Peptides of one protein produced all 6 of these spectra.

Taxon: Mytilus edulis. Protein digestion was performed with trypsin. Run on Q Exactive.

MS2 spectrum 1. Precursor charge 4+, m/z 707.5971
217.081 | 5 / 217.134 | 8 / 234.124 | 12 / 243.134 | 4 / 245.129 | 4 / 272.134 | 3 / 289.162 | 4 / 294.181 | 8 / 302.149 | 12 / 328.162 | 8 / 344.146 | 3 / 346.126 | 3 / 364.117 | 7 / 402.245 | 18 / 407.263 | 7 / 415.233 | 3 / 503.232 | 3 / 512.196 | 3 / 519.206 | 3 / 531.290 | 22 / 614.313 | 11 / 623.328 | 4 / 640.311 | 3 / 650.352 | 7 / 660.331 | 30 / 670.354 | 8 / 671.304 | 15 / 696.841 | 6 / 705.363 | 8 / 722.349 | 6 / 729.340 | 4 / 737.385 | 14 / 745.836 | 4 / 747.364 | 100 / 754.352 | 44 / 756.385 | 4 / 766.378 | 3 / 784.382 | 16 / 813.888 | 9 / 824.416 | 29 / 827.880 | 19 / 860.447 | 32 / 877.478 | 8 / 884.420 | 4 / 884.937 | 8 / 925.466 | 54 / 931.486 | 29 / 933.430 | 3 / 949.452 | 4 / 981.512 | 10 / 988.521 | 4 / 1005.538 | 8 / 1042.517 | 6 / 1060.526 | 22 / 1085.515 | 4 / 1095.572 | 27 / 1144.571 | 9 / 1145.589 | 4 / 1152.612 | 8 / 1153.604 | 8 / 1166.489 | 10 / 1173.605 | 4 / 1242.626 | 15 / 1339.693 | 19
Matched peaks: {"int(SE)": 217.081, "int(LE)": 243.134, "y2-17": 272.134, "y2": 289.162, "int(SEE)": 346.126, "int(TM[Oxidation]D)": 364.117, "y3": 402.245, "b12^3+": 503.232, "y4": 531.290, "b10-18^2+": 614.313, "b10^2+": 623.328, "int(PEHYL)": 640.311, "y5": 660.331, "b11^2+": 696.841, "b6": 705.363, "y6-18": 729.340, "b12-17^2+": 745.836, "y6": 747.364, "b12^2+": 754.352, "b19^3+": 766.378, "b13^2+": 827.880, "y7": 860.447, "b14^2+": 884.420, "y8": 931.486, "b8": 981.512, "y9-18": 1042.517, "y9": 1060.526, "b9": 1144.571, "y10": 1173.605}
Possible peptides:
- NVKPEHYLYTM[Oxidation]DFLEAISEELNR [confident, 99%]
Another precursor seems to contribute: AAQGIDDIPFGITSNTDIFK, 3+, precursor 708.36. Ions: y2 294.181, b4 328.162, y3 407.263, b7 671.304, y6 737.385, b8 784.382, y7 824.416, y8 925.466, y10 1095.572, y12 1339.693

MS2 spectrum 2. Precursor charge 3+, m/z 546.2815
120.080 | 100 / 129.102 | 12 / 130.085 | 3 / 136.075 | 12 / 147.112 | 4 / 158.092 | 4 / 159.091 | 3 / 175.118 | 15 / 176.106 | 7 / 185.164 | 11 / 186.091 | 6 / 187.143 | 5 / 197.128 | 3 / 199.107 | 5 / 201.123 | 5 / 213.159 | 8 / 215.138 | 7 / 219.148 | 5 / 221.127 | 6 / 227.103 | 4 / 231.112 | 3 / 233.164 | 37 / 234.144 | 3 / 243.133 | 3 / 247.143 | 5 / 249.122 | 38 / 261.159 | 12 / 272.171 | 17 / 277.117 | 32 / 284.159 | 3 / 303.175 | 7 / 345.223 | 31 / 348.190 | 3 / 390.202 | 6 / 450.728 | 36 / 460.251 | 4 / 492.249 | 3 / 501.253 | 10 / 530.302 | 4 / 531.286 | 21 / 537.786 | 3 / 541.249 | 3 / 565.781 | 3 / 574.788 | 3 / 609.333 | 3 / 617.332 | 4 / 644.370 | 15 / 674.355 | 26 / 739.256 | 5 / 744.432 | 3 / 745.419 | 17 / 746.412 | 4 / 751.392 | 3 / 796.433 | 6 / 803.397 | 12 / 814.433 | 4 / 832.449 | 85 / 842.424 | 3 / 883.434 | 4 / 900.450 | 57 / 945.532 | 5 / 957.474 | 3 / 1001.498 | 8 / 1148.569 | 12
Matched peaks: {"F immonium": 120.080, "y1-17": 158.092, "y1": 175.118, "int(LV-28)": 185.164, "int(TP)": 199.107, "int(LV)": 213.159, "int(EL-28)": 215.138, "int(VF-28)": 219.148, "int(PE)": 227.103, "int(EL)": 243.133, "int(VF)": 247.143, "a2": 249.122, "b2": 277.117, "y2": 303.175, "int(VFT)": 348.190, "b3": 390.202, "y8^2+": 450.728, "y9-18^2+": 492.249, "y9^2+": 501.253, "y10-18^2+": 565.781, "y10^2+": 574.788, "y5": 617.332, "y6": 674.355, "y7": 803.397, "y8": 900.450, "y9": 1001.498, "y10": 1148.569}
Possible peptides:
- FELVFTPEGGKEQR [confident, 99%]

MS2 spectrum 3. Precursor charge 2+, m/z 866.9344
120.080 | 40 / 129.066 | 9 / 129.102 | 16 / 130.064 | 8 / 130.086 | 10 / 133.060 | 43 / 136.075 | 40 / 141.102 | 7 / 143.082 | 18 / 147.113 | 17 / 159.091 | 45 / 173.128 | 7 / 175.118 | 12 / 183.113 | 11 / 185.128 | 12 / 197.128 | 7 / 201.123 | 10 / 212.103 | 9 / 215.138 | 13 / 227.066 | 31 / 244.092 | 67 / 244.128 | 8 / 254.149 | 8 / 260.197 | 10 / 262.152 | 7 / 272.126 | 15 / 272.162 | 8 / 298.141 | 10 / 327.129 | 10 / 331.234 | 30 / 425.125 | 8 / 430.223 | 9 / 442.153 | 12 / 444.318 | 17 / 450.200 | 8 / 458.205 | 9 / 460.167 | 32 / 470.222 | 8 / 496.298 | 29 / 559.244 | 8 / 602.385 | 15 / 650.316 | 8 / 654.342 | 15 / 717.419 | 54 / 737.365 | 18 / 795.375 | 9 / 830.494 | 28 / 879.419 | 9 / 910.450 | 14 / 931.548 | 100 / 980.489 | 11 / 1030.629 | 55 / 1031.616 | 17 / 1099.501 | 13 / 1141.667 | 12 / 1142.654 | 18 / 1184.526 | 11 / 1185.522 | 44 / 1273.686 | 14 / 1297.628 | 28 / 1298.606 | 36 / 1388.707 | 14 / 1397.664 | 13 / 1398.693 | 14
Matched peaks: {"y1-18": 129.102, "y1-17": 130.086, "y1": 147.113, "int(VT-28)": 173.128, "int(VT-18)": 183.113, "int(AL)": 185.128, "int(TI-18)": 197.128, "int(VT)": 201.123, "int(TI)": 215.138, "b2-17": 227.066, "b2": 244.092, "int(SAL-18)": 254.149, "y2": 260.197, "int(SAL)": 272.162, "b3-18": 327.129, "y3": 331.234, "b4-18": 442.153, "y4": 444.318, "b4": 460.167, "y6": 602.385, "y7": 717.419, "y8": 830.494, "y9": 931.548, "y10": 1030.629, "y11-17": 1141.667, "y12": 1273.686, "y13": 1388.707}
Possible peptides:
- DQTDDQVTIDSALAIK [confident, 99%]

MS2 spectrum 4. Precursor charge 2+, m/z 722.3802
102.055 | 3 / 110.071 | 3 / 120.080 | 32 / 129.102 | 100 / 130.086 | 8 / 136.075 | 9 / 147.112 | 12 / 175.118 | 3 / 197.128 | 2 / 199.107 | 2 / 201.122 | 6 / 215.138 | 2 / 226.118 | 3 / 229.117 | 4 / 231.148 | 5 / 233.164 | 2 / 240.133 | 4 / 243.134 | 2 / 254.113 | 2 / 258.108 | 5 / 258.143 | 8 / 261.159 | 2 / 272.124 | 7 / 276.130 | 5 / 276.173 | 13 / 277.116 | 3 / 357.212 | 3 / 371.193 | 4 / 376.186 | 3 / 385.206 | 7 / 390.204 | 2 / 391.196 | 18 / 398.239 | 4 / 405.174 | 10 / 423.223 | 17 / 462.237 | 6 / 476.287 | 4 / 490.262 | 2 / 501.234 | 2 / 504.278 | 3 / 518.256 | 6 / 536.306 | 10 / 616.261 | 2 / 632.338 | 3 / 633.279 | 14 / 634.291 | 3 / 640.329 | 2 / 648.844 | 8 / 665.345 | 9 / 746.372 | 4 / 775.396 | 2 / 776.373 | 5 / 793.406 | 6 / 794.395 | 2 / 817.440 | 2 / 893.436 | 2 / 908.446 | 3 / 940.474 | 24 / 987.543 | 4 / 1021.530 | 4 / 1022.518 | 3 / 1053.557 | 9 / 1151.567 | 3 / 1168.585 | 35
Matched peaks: {"E immonium": 102.055, "F immonium": 120.080, "y1-18": 129.102, "y1-17": 130.086, "y1": 147.112, "int(DI-28)": 201.122, "int(EI-28)": 215.138, "int(DI)": 229.117, "int(IF-28)": 233.164, "int(EI)": 243.134, "int(QE)": 258.108, "y2-18": 258.143, "int(IF)": 261.159, "b2": 276.173, "int(FE)": 277.116, "int(KDI)": 357.212, "int(QEI)": 371.193, "int(DIF)": 376.186, "b6^2+": 390.204, "b3": 391.196, "int(FQE)": 405.174, "y3": 423.223, "a4": 476.287, "b4": 504.278, "int(IFQE)": 518.256, "y4": 536.306, "y10^2+": 648.844, "y5": 665.345, "y6-18": 775.396, "y6-17": 776.373, "y6": 793.406, "b7": 908.446, "y7": 940.474, "b8": 1021.530, "y8": 1053.557, "b9-17": 1151.567}
Possible peptides:
- FKDIFQEIFEK [confident, 99%]

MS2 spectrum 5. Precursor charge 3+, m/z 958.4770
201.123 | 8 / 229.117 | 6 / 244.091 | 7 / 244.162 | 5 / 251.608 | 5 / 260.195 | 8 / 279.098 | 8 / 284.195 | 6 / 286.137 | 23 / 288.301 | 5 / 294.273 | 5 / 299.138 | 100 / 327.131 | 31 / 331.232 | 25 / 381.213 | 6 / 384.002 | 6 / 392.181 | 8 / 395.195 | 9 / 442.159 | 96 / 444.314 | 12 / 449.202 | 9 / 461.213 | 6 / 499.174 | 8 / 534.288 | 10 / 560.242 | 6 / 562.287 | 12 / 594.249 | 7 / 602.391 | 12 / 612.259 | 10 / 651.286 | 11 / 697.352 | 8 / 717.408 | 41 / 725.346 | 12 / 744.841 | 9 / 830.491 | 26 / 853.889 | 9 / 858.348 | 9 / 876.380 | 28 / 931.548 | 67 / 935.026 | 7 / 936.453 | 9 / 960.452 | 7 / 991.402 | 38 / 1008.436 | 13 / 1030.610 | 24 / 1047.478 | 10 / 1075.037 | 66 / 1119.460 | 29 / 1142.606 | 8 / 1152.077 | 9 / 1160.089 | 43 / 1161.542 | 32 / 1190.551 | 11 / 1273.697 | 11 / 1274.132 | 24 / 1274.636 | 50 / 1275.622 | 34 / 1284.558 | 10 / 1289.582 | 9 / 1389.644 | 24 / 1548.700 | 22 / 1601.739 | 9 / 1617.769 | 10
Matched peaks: {"int(VT)": 201.123, "int(DL)": 229.117, "int(DQ)": 244.091, "y2": 260.195, "int(YD)": 279.098, "int(LGL)": 284.195, "int(DLG)": 286.137, "a2": 299.138, "b2": 327.131, "y3": 331.232, "int(YDL)": 392.181, "b3": 442.159, "y4": 444.314, "int(YDLG)": 449.202, "b9-18^2+": 562.287, "b5-18": 594.249, "y6": 602.391, "b5": 612.259, "a6": 697.352, "y7": 717.408, "b6": 725.346, "y8": 830.491, "y9": 931.548, "y17-17^2+": 936.453, "y10": 1030.610, "y19^2+": 1075.037, "y21^2+": 1160.089, "y12": 1273.697, "y23^2+": 1274.132, "y23^2+ isotope": 1274.636}
Possible peptides:
- YYDLGLPYRDQTDDQVTIDSALAIK [confident, 99%]

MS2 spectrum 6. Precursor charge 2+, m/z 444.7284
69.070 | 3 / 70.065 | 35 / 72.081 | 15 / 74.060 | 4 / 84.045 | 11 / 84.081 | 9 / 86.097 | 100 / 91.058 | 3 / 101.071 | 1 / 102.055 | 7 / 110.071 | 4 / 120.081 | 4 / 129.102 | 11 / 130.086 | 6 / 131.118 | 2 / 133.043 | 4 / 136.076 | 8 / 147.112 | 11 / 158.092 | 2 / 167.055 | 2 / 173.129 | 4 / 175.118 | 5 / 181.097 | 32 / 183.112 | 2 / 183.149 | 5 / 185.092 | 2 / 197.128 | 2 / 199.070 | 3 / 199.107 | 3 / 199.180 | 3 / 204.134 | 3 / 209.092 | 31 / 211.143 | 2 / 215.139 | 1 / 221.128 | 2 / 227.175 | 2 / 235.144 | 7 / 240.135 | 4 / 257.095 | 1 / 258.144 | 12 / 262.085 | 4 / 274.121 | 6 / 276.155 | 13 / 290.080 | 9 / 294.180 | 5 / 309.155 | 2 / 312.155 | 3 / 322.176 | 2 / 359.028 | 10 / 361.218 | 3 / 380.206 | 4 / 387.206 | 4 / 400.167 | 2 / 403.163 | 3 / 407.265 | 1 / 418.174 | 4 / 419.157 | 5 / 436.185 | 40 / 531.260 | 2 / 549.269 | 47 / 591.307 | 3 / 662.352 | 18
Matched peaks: {"P immonium": 70.065, "E-18 immonium": 84.045, "K-17 immonium": 84.081, "L/I immonium": 86.097, "a1": 102.055, "y1-18": 129.102, "y1-17": 130.086, "C(cam) immonium": 133.043, "y1": 147.112, "int(PI-28)": 183.149, "a2": 199.107, "int(IL-28)": 199.180, "b2-18": 209.092, "int(PI)": 211.143, "int(IL)": 227.175, "y2-18": 258.144, "int(C[Carbamidomethyl]E-28)": 262.085, "int(LC[Carbamidomethyl])": 274.121, "y2": 276.155, "int(C[Carbamidomethyl]E)": 290.080, "b3-18": 322.176, "y6^2+": 380.206, "int(ILC[Carbamidomethyl])": 387.206, "int(LC[Carbamidomethyl]E)": 403.163, "y3-18": 418.174, "y3-17": 419.157, "y3": 436.185, "y4-18": 531.260, "y4": 549.269, "y5": 662.352}
Possible peptides:
- EPILC[Carbamidomethyl]EK [confident, 99%]

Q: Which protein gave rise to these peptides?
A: Isocitrate dehydrogenase [NADP] (MEDL_67662, A0A8S3VHW6).

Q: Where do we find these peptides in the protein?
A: YYDLGLPYRDQTDDQVTIDSALAIK (79-103), DQTDDQVTIDSALAIK (88-103), EPILCEK (148-154), FELVFTPEGGKEQR (190-203), FKDIFQEIFEK (260-270), NVKPEHYLYTMDFLEAISEELNR (422-444).

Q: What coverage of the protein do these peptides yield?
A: They cover 18% of the protein, 80 of its 448 residues.